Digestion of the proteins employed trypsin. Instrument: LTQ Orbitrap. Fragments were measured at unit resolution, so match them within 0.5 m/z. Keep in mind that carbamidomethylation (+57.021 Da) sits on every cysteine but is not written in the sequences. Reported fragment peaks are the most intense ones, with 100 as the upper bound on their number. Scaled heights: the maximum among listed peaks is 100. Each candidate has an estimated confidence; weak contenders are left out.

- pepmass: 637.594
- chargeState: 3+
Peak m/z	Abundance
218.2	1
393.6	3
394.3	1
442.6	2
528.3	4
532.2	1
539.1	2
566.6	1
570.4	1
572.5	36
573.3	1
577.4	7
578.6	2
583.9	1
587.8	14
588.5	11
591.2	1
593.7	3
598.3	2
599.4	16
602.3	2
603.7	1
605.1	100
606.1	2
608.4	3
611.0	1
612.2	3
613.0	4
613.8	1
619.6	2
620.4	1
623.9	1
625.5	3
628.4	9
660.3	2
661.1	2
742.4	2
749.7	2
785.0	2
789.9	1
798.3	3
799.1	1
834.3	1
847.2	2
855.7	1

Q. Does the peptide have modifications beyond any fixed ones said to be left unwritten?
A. Yes, namely phosphorylation on S6 and phosphorylation on S11.

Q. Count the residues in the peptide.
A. It contains 16 residues.

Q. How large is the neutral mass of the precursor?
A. By the relation M = (m/z − 1.00728) × 3, M is 1909.760 Da.

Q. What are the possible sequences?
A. SNKNFS(ph)PGDVS(ph)DREAK, probability 0.95

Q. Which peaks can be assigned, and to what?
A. p-98(3+) (605.1) | y10(2+) (577.4) | b14-98(2+) (798.3) | y13-98(2+) (742.4) | b6-98 (660.3)

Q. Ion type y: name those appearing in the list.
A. y10.

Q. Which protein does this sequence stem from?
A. Peptidyl-prolyl cis-trans isomerase CYP63 (CYP63, Q9LY75), residues 194 to 209 (shared; other genes: 3).

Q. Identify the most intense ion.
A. You are looking at p-98(3+) at m/z 605.1, which corresponds to the whole peptide after loss of phosphoric acid.

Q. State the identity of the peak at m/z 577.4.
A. m/z 577.4 corresponds to y10(2+), i.e. the last 10 residues (PGDVSDREAK), charge 2+.